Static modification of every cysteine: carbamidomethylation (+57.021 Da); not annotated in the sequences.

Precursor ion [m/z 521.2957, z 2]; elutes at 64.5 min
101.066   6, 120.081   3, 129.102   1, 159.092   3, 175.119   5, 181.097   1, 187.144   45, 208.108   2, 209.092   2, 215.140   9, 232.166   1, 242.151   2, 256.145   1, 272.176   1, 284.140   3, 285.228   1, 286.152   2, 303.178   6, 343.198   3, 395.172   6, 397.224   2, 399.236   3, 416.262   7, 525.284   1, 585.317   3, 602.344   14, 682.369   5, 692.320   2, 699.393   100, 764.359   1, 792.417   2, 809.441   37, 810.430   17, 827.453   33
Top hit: TIQPWLQR
Estimated probability: 99%
Elemental formula: C48H76N14O12
Theoretical neutral mass: 1040.5767 Da
Precursor mass error: +0.1 ppm
Matched intensity: 80%
Bonds covered: 6 of 7
Measured neutral mass: 1040.577 Da
Identified fragments: 159.092 -> imm W, 175.119 -> y1, 187.144 -> a2, 215.140 -> b2, 242.151 -> int(IQ), 256.145 -> int(PW-CO), 284.140 -> int(PW), 286.152 -> y2-NH3, 303.178 -> y2, 343.198 -> b3, 397.224 -> int(PWL), 399.236 -> y3-NH3, 416.262 -> y3, 525.284 -> int(IQPW), 585.317 -> y4-NH3, 602.344 -> y4, 682.369 -> y5-NH3, 699.393 -> y5, 810.430 -> y6-NH3, 827.453 -> y6

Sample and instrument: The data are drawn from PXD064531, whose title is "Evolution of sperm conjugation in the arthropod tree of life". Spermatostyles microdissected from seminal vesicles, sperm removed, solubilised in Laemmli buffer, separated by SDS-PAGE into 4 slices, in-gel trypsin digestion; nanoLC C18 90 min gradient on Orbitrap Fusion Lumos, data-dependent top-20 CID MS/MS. Sample conditions: organism: Cuerna striata; material: spermatostyles (pooled from several males); extract: SDS-PAGE gel slice, in-gel tryptic digest; fraction: gel slice 4. Protein cleavage by trypsin. Data acquired on Orbitrap Fusion Lumos.